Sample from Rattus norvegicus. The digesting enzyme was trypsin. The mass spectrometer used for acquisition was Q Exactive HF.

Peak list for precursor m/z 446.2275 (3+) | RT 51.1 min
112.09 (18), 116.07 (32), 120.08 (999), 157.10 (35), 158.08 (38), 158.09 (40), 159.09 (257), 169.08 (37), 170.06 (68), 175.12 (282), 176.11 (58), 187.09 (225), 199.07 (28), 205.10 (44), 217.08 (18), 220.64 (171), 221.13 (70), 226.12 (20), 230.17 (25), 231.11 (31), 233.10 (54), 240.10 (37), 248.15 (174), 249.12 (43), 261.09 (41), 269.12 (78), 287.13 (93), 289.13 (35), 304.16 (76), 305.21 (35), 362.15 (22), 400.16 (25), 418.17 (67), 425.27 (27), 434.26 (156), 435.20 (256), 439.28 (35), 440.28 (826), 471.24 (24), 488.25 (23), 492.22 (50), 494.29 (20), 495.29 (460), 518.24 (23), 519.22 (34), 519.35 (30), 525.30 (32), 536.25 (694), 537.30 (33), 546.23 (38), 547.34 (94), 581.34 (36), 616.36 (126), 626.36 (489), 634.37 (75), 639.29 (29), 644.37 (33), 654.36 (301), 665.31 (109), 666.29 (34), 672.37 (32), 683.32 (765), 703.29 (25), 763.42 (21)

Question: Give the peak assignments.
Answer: immonium R-NH3 112.09, immonium F 120.08, y1-NH3 158.09, immonium W 159.09, y1 175.12, TM-CO internal 205.10, FT-CO internal 221.13, FT-H2O internal 231.11, TM internal 233.10, FT internal 249.12, ME internal 261.09, y2-NH3 287.13, y2 304.16, whole tag 305.21, y3-NH3 418.17, y3 435.20, a1 440.28, y4-H2O 518.24, y4-NH3 519.22, y4 536.25, a2 626.36, b2 654.36, y5-H2O 665.31, y5-NH3 666.29, y5 683.32

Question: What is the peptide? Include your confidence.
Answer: (tmtpro)-YWFTMER
Probability correct: 99%